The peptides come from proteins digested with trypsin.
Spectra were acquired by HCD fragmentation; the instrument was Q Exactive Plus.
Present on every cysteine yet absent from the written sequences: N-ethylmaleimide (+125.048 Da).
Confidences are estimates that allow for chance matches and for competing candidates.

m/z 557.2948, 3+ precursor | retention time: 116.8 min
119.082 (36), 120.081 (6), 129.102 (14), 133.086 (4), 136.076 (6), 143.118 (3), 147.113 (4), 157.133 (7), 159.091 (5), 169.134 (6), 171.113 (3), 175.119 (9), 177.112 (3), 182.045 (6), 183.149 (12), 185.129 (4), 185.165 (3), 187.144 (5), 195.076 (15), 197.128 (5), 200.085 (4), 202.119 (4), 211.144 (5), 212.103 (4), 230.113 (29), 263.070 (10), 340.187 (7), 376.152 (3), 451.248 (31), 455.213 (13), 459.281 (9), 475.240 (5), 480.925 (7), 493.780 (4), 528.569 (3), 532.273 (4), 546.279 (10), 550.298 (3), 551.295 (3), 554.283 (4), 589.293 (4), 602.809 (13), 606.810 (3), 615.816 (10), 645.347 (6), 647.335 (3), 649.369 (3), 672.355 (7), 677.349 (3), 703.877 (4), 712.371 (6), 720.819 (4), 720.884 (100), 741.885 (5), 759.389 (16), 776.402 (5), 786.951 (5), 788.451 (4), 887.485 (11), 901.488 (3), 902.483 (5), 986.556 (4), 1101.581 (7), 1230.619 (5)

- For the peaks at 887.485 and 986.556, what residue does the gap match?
  The peaks are 99.071 apart, matching valine (V) with residue mass 99.068.

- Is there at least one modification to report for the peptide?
  No reportable modification.

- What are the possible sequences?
  TQPLEDVKNVAWNR
Match confidence: very high

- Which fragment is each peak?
  y12 2+ (720.884), b2 (230.113), y6 (759.389), PLED internal (455.213), PL-CO internal (183.149), y7 (887.485), y10 2+ (615.816), y4 (546.279), y1 (175.119), y11 2+ (672.355), y12 3+ (480.925), PLE internal (340.187), y9 (1101.581), y12-NH3 2+ (712.371), y5 (645.347), imm. W (159.091), y10 (1230.619), PL internal (211.144), y3 (475.240), y13-NH3 2+ (776.402), y8 2+ (493.780), b10-NH3 2+ (554.283), b2-H2O (212.103), y8 (986.556), a2 (202.119), VA-CO internal (143.118), VA internal (171.113), y10-H2O 2+ (606.810), y9 2+ (551.295)